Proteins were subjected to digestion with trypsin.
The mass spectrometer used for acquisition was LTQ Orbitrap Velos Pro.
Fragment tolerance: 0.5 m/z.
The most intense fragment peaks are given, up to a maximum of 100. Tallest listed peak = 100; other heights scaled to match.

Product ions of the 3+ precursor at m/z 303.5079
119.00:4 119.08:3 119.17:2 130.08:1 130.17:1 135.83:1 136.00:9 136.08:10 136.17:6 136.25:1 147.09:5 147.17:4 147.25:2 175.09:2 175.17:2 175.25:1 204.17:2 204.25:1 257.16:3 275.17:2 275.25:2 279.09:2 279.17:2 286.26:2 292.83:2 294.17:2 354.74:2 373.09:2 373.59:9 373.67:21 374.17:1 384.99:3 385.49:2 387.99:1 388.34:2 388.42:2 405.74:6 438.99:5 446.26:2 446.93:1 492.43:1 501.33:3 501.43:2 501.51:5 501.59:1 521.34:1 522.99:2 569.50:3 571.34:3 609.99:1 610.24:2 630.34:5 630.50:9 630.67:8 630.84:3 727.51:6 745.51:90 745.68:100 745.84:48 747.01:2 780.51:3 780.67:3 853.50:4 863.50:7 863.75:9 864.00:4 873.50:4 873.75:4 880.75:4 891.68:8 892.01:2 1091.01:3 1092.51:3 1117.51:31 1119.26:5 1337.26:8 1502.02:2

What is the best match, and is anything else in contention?
YDELIKK
Probability: 99%

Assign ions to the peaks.
y(1) at 147.09, y(2) at 275.17, y(4) at 501.51, y(5) at 630.50, y(6) at 745.68, y(6)^2+ at 373.67, b(2) at 279.17, b(4) at 521.34, y(6)-18 at 727.51, Y immonium at 136.08

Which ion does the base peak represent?
It is y(6) at m/z 745.68: the last 6 residues (DELIKK), charge 1+.